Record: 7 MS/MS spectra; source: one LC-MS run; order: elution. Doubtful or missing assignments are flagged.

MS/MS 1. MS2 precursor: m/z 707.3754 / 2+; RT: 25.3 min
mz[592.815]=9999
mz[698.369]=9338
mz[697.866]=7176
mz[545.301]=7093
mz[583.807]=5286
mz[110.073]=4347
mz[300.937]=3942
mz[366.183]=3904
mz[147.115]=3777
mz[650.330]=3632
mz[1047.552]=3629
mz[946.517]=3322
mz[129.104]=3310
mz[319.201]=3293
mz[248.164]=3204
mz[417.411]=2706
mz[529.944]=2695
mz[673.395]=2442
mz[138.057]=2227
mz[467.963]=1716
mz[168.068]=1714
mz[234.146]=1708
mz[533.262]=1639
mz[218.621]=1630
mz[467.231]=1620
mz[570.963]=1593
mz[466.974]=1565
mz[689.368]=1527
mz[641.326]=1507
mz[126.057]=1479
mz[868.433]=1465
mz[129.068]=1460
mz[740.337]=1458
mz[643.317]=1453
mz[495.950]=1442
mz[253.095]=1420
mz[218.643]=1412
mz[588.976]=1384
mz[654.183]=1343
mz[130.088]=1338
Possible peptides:
1) IDHTC(cam)LKPEATK picked at isotope +1 | 99%
Modified residues: carbamidomethylation on C5 | Calculated monoisotopic mass: 1411.7129 Da | Protein's organism: Carnobacterium maltaromaticum | Precursor neutral mass: 1412.736 Da (M+1 peak) | Order not fixed by the main ion series: C5-L6, P8-E9
Identified fragments:
mz[592.815]=9999 "y10²⁺"
mz[698.369]=9338 "precursor-NH3²⁺"
mz[697.866]=7176 "precursor-H2O²⁺"
mz[545.301]=7093 "y5"
mz[583.807]=5286 "y10-H2O²⁺"
mz[110.073]=4347 "Imm-H"
mz[300.937]=3942 "?"
mz[366.183]=3904 "b3"
mz[147.115]=3777 "y1"
mz[650.330]=3632 "y11²⁺"
mz[1047.552]=3629 "y9"
mz[946.517]=3322 "y8"
mz[129.104]=3310 "y1-H2O"
mz[319.201]=3293 "y3"
mz[248.164]=3204 "y2"
mz[417.411]=2706 "?"
mz[529.944]=2695 "?"
mz[673.395]=2442 "y6"
mz[138.057]=2227 "?"
mz[467.963]=1716 "?"
mz[168.068]=1714 "?"
mz[234.146]=1708 "?"
mz[533.262]=1639 "?"
mz[218.621]=1630 "?"
mz[467.231]=1620 "b4"
mz[570.963]=1593 "?"
mz[466.974]=1565 "?"
mz[689.368]=1527 "?"
mz[641.326]=1507 "y11-H2O²⁺"
mz[126.057]=1479 "?"
mz[868.433]=1465 "?"
mz[129.068]=1460 "?"
mz[740.337]=1458 "?"
mz[643.317]=1453 "?"
mz[495.950]=1442 "?"
mz[253.095]=1420 "int(DH)"
mz[218.643]=1412 "?"
mz[588.976]=1384 "?"
mz[654.183]=1343 "?"
mz[130.088]=1338 "y1-NH3"

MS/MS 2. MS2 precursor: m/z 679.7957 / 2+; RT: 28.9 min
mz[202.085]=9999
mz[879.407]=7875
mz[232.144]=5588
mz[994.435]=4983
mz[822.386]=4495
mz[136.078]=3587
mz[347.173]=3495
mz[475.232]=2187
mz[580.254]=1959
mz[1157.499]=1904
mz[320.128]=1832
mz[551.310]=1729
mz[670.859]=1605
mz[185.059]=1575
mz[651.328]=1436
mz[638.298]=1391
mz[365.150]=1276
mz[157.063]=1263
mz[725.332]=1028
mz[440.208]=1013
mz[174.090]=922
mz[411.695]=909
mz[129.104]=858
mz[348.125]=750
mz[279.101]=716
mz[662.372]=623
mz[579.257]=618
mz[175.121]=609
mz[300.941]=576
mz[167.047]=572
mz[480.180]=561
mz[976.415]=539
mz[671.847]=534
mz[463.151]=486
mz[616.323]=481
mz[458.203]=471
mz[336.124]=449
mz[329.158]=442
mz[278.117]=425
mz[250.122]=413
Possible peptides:
1) SNYDGPSYQN(deam)GR | 99%
Modified residues: deamidation on N10 | Calculated monoisotopic mass: 1357.5535 Da | Protein's organism: Carnobacterium maltaromaticum | Precursor neutral mass: 1357.577 Da | Order not fixed by the main ion series: S1-N2
Identified fragments:
mz[202.085]=9999 "b2"
mz[879.407]=7875 "y8"
mz[232.144]=5588 "y2"
mz[994.435]=4983 "y9"
mz[822.386]=4495 "y7"
mz[136.078]=3587 "Imm-Y"
mz[347.173]=3495 "y3"
mz[475.232]=2187 "y4"
mz[580.254]=1959 "?"
mz[1157.499]=1904 "y10"
mz[320.128]=1832 "?"
mz[551.310]=1729 "?"
mz[670.859]=1605 "?"
mz[185.059]=1575 "b2-NH3"
mz[651.328]=1436 "?"
mz[638.298]=1391 "y5"
mz[365.150]=1276 "b3"
mz[157.063]=1263 "?"
mz[725.332]=1028 "y6"
mz[440.208]=1013 "y8²⁺"
mz[174.090]=922 "a2"
mz[411.695]=909 "y7²⁺"
mz[129.104]=858 "?"
mz[348.125]=750 "b3-NH3"
mz[279.101]=716 "int(YD)"
mz[662.372]=623 "?"
mz[579.257]=618 "y10²⁺"
mz[175.121]=609 "y1"
mz[300.941]=576 "?"
mz[167.047]=572 "?"
mz[480.180]=561 "b4"
mz[976.415]=539 "?"
mz[671.847]=534 "?"
mz[463.151]=486 "b4-NH3"
mz[616.323]=481 "?"
mz[458.203]=471 "y4-NH3"
mz[336.124]=449 "int(YDG)"
mz[329.158]=442 "?"
mz[278.117]=425 "int(NY)"
mz[250.122]=413 "int(NY-CO)"

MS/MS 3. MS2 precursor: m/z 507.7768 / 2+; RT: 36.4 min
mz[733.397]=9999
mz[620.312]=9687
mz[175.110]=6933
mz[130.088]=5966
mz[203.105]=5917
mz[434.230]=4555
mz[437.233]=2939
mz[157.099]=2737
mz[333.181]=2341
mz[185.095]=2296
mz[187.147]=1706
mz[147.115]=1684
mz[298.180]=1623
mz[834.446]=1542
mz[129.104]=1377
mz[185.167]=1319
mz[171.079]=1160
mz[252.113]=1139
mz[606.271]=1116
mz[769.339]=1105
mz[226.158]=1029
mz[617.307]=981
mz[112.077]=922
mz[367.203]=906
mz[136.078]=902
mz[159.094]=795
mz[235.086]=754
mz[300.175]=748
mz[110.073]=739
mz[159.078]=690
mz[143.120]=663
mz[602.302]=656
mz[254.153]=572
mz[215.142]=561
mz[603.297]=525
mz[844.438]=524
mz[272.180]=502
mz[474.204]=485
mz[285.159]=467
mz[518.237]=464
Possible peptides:
1) GLNIVN(deam)NNR | 25%
2) GLNIVNNN(deam)R | 25%
3) GLNIVNN(deam)NR | 10%
4) another sequence or form | 40%
Precursor neutral mass: 1013.539 Da
Identified fragments under the best match:
mz[733.397]=9999 "?"
mz[620.312]=9687 "?"
mz[175.110]=6933 "?"
mz[130.088]=5966 "?"
mz[203.105]=5917 "?"
mz[434.230]=4555 "?"
mz[437.233]=2939 "?"
mz[157.099]=2737 "?"
mz[333.181]=2341 "?"
mz[185.095]=2296 "?"
mz[187.147]=1706 "?"
mz[147.115]=1684 "?"
mz[298.180]=1623 "?"
mz[834.446]=1542 "?"
mz[129.104]=1377 "?"
mz[185.167]=1319 "?"
mz[171.079]=1160 "?"
mz[252.113]=1139 "?"
mz[606.271]=1116 "?"
mz[769.339]=1105 "?"
mz[226.158]=1029 "?"
mz[617.307]=981 "y5"
mz[112.077]=922 "?"
mz[367.203]=906 "?"
mz[136.078]=902 "?"
mz[159.094]=795 "?"
mz[235.086]=754 "?"
mz[300.175]=748 "?"
mz[110.073]=739 "?"
mz[159.078]=690 "?"
mz[143.120]=663 "a2"
mz[602.302]=656 "?"
mz[254.153]=572 "?"
mz[215.142]=561 "?"
mz[603.297]=525 "?"
mz[844.438]=524 "y7"
mz[272.180]=502 "?"
mz[474.204]=485 "?"
mz[285.159]=467 "b3"
mz[518.237]=464 "y4"

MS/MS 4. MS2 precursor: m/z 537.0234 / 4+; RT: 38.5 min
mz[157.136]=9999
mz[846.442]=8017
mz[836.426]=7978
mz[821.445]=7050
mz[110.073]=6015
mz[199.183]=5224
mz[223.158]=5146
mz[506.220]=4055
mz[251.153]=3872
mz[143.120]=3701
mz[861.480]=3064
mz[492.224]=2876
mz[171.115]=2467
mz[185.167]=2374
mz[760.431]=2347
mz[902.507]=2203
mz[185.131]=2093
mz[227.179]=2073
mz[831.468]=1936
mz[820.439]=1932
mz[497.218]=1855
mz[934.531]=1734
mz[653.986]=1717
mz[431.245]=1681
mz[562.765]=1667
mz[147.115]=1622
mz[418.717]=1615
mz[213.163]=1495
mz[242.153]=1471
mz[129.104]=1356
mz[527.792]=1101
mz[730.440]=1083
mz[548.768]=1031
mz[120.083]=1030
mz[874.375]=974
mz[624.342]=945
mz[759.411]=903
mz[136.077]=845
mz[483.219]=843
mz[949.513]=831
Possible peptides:
1) AINTGGRN(deam)GESHLPDGSFSVK picked at isotope +1 | 75%
2) AIN(deam)TGGRNGESHLPDGSFSVK picked at isotope +1 | 15%
3) another sequence or form | 10%
Protein's organism: Carnobacterium maltaromaticum | Precursor neutral mass: 2144.064 Da (M+1 peak)
Identified fragments under the best match:
mz[157.136]=9999 "a2"
mz[846.442]=8017 "?"
mz[836.426]=7978 "y8"
mz[821.445]=7050 "?"
mz[110.073]=6015 "Imm-H"
mz[199.183]=5224 "?"
mz[223.158]=5146 "?"
mz[506.220]=4055 "?"
mz[251.153]=3872 "?"
mz[143.120]=3701 "?"
mz[861.480]=3064 "?"
mz[492.224]=2876 "?"
mz[171.115]=2467 "?"
mz[185.167]=2374 "?"
mz[760.431]=2347 "?"
mz[902.507]=2203 "?"
mz[185.131]=2093 "b2"
mz[227.179]=2073 "?"
mz[831.468]=1936 "?"
mz[820.439]=1932 "?"
mz[497.218]=1855 "?"
mz[934.531]=1734 "?"
mz[653.986]=1717 "y19³⁺"
mz[431.245]=1681 "?"
mz[562.765]=1667 "?"
mz[147.115]=1622 "y1"
mz[418.717]=1615 "y8²⁺"
mz[213.163]=1495 "?"
mz[242.153]=1471 "?"
mz[129.104]=1356 "y1-H2O"
mz[527.792]=1101 "?"
mz[730.440]=1083 "?"
mz[548.768]=1031 "?"
mz[120.083]=1030 "Imm-F"
mz[874.375]=974 "?"
mz[624.342]=945 "y6"
mz[759.411]=903 "?"
mz[136.077]=845 "?"
mz[483.219]=843 "?"
mz[949.513]=831 "y9"

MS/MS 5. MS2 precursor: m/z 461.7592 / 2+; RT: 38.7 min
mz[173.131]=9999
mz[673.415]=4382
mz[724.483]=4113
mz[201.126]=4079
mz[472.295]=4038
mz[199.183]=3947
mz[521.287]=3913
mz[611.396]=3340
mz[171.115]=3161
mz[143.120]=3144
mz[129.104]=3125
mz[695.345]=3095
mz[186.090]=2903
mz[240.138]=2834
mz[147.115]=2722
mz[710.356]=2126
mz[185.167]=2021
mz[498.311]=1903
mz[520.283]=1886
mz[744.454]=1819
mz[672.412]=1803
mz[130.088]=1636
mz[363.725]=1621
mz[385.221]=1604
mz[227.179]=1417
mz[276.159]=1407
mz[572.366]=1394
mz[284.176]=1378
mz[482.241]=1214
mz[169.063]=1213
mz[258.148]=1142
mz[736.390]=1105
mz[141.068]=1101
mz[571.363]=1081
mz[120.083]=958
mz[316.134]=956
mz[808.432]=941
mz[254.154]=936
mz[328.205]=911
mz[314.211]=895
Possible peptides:
1) ILTENFGK picked at isotope +1 | 25%
2) another sequence or form | 75%
Precursor neutral mass: 921.504 Da (M+1 peak)
Identified fragments:
mz[173.131]=9999 "?"
mz[673.415]=4382 "?"
mz[724.483]=4113 "?"
mz[201.126]=4079 "?"
mz[472.295]=4038 "?"
mz[199.183]=3947 "a2"
mz[521.287]=3913 "?"
mz[611.396]=3340 "?"
mz[171.115]=3161 "?"
mz[143.120]=3144 "?"
mz[129.104]=3125 "?"
mz[695.345]=3095 "y6"
mz[186.090]=2903 "?"
mz[240.138]=2834 "?"
mz[147.115]=2722 "y1"
mz[710.356]=2126 "?"
mz[185.167]=2021 "?"
mz[498.311]=1903 "?"
mz[520.283]=1886 "?"
mz[744.454]=1819 "?"
mz[672.412]=1803 "?"
mz[130.088]=1636 "y1-NH3"
mz[363.725]=1621 "?"
mz[385.221]=1604 "?"
mz[227.179]=1417 "b2"
mz[276.159]=1407 "?"
mz[572.366]=1394 "?"
mz[284.176]=1378 "?"
mz[482.241]=1214 "?"
mz[169.063]=1213 "?"
mz[258.148]=1142 "?"
mz[736.390]=1105 "?"
mz[141.068]=1101 "?"
mz[571.363]=1081 "?"
mz[120.083]=958 "Imm-F"
mz[316.134]=956 "?"
mz[808.432]=941 "y7"
mz[254.154]=936 "?"
mz[328.205]=911 "?"
mz[314.211]=895 "?"

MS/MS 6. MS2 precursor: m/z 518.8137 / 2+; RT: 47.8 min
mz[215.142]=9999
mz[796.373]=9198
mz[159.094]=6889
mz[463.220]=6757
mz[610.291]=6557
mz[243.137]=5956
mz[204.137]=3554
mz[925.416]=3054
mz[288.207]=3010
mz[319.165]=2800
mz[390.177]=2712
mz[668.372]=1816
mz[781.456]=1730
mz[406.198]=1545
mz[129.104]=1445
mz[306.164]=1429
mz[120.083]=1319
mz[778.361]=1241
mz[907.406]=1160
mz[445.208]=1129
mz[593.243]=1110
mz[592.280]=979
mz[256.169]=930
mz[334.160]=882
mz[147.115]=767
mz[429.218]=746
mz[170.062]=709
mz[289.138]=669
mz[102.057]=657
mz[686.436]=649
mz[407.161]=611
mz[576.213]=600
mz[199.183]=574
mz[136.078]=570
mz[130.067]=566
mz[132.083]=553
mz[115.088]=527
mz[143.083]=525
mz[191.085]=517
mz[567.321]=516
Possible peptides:
1) AAILTFATTK | 90%
Modified residues: none | Calculated monoisotopic mass: 1035.5964 Da | Protein's organism: Carnobacterium maltaromaticum | Precursor neutral mass: 1035.613 Da | Order not fixed by the main ion series: F6-T9
Identified fragments:
mz[215.142]=9999 "?"
mz[796.373]=9198 "?"
mz[159.094]=6889 "?"
mz[463.220]=6757 "?"
mz[610.291]=6557 "?"
mz[243.137]=5956 "?"
mz[204.137]=3554 "?"
mz[925.416]=3054 "?"
mz[288.207]=3010 "?"
mz[319.165]=2800 "?"
mz[390.177]=2712 "?"
mz[668.372]=1816 "y6"
mz[781.456]=1730 "y7"
mz[406.198]=1545 "?"
mz[129.104]=1445 "y1-H2O"
mz[306.164]=1429 "?"
mz[120.083]=1319 "Imm-F"
mz[778.361]=1241 "?"
mz[907.406]=1160 "?"
mz[445.208]=1129 "?"
mz[593.243]=1110 "?"
mz[592.280]=979 "?"
mz[256.169]=930 "b3"
mz[334.160]=882 "?"
mz[147.115]=767 "y1"
mz[429.218]=746 "?"
mz[170.062]=709 "?"
mz[289.138]=669 "?"
mz[102.057]=657 "?"
mz[686.436]=649 "?"
mz[407.161]=611 "?"
mz[576.213]=600 "?"
mz[199.183]=574 "?"
mz[136.078]=570 "?"
mz[130.067]=566 "?"
mz[132.083]=553 "?"
mz[115.088]=527 "a2"
mz[143.083]=525 "b2"
mz[191.085]=517 "?"
mz[567.321]=516 "y5"

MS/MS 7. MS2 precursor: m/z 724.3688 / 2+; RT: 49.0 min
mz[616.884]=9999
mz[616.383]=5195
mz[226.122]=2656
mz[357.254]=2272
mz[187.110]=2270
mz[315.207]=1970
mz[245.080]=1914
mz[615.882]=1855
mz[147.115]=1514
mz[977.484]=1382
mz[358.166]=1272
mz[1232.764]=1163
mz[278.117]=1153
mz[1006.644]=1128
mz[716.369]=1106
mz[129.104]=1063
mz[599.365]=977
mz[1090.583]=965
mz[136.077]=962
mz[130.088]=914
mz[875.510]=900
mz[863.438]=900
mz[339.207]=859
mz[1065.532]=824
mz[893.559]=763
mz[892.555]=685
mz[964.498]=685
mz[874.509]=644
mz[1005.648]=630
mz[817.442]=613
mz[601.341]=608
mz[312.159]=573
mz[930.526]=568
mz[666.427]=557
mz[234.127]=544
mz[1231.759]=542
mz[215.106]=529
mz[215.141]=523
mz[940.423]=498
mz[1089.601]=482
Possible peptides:
1) EDILNFN(deam)GSAAPAK | 98%
Modified residues: deamidation on N7 | Calculated monoisotopic mass: 1446.6991 Da | Protein's organism: Carnobacterium maltaromaticum | Precursor neutral mass: 1446.723 Da | Order not fixed by the main ion series: E1-D2, G8-A11, P12-A13
Identified fragments:
mz[616.884]=9999 "?"
mz[616.383]=5195 "?"
mz[226.122]=2656 "?"
mz[357.254]=2272 "?"
mz[187.110]=2270 "?"
mz[315.207]=1970 "y3"
mz[245.080]=1914 "b2"
mz[615.882]=1855 "?"
mz[147.115]=1514 "y1"
mz[977.484]=1382 "y10"
mz[358.166]=1272 "b3"
mz[1232.764]=1163 "?"
mz[278.117]=1153 "?"
mz[1006.644]=1128 "?"
mz[716.369]=1106 "y8"
mz[129.104]=1063 "y1-H2O"
mz[599.365]=977 "?"
mz[1090.583]=965 "?"
mz[136.077]=962 "?"
mz[130.088]=914 "y1-NH3"
mz[875.510]=900 "?"
mz[863.438]=900 "y9"
mz[339.207]=859 "?"
mz[1065.532]=824 "?"
mz[893.559]=763 "?"
mz[892.555]=685 "?"
mz[964.498]=685 "?"
mz[874.509]=644 "?"
mz[1005.648]=630 "?"
mz[817.442]=613 "?"
mz[601.341]=608 "y7"
mz[312.159]=573 "?"
mz[930.526]=568 "?"
mz[666.427]=557 "?"
mz[234.127]=544 "?"
mz[1231.759]=542 "?"
mz[215.106]=529 "?"
mz[215.141]=523 "?"
mz[940.423]=498 "?"
mz[1089.601]=482 "?"

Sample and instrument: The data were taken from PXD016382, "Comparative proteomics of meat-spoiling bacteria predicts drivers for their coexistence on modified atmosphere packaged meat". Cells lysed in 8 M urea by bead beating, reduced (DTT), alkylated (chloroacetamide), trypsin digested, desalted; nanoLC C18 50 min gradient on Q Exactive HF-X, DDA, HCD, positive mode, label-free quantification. Digestion was done with trypsin. Instrument used: Q Exactive HF-X. Fragmentation used: HCD.